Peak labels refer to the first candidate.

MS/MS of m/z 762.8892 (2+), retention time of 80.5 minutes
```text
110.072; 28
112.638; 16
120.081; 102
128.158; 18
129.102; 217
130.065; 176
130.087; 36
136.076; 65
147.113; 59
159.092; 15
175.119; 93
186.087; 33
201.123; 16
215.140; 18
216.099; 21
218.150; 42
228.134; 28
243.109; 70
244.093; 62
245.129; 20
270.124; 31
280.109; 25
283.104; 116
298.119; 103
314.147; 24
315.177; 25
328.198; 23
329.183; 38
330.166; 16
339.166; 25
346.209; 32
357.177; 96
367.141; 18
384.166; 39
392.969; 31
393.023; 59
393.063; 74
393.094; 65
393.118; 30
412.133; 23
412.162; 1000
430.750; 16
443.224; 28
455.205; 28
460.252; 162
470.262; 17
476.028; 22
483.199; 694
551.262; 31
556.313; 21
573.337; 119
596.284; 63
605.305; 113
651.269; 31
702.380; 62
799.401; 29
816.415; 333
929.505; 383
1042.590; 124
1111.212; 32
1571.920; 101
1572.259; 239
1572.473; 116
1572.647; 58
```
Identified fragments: {"129.102": "y1-18", "130.087": "y1-17", "147.113": "y1", "159.092": "Imm-W", "186.087": "int. NA", "201.123": "y2-17", "216.099": "int. NE-28", "218.150": "y2", "228.134": "int. LN", "243.109": "int. NQ", "244.093": "int. NE", "270.124": "a2", "280.109": "b2-18", "298.119": "b2", "314.147": "int. NQA", "328.198": "y3-18", "329.183": "y3-17", "339.166": "int. LNE-18", "346.209": "y3", "357.177": "int. LNE", "384.166": "a3", "412.162": "b3", "443.224": "y4-17", "455.205": "a4", "460.252": "y4", "470.262": "int. LLNE", "483.199": "b4", "556.313": "y5-17", "573.337": "y5", "596.284": "b5", "702.380": "y6", "799.401": "y7-17", "816.415": "y7", "929.505": "y8", "1042.590": "y9"}
Sequence: (pyro)-QWNALLNEINQAK 0.90
Modifications: cyclisation to pyroglutamate on the N-terminus | Molecular formula: C68H105N19O21 | Calculated mass: 1523.7732 Da | Error: -6.2 ppm | Bond coverage: 11 of 12 | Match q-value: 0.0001 | Organism: Schistosoma mansoni | Order taken from the database: Q1-W2

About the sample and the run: Sample species: Schistosoma mansoni. Sample conditions: material: esophageal fragment; time: adult, 45 days after mouse infection. Enzyme: trypsin.